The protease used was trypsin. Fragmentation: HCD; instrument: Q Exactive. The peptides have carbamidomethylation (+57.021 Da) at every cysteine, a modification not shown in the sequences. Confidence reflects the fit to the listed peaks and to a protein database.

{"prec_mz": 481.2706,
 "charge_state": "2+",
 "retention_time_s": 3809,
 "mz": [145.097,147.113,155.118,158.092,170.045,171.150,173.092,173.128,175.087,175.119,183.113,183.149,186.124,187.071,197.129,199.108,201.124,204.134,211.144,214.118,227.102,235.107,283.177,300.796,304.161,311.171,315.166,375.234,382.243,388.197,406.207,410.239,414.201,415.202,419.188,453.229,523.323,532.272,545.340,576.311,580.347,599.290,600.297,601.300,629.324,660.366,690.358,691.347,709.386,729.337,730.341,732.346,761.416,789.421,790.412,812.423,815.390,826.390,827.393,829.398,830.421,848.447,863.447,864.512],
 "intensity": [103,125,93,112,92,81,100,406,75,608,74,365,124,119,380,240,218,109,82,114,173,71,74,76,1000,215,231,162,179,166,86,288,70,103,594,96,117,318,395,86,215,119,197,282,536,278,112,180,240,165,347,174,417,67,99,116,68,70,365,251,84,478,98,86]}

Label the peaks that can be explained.
175.12 y(1) +R, 375.23 y(3) +TV, 545.34 y(5) +GL, 660.37 y(6) +D, 761.42 y(7) +T, 848.45 y(8) +S, 201.12 b(2) +LS, 158.09 y(1)-NH3, 183.11 b(2)-H2O, 173.13 a(2)

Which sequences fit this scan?
LSTDGLTVR
Confidence: firm, 99%

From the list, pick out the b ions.
b2.

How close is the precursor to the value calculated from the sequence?
The expected m/z is 481.2693, making the error +2.7 ppm.

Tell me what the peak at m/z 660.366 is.
m/z 660.366 is assigned as y(6), that is, the last 6 residues (DGLTVR), charge 1+.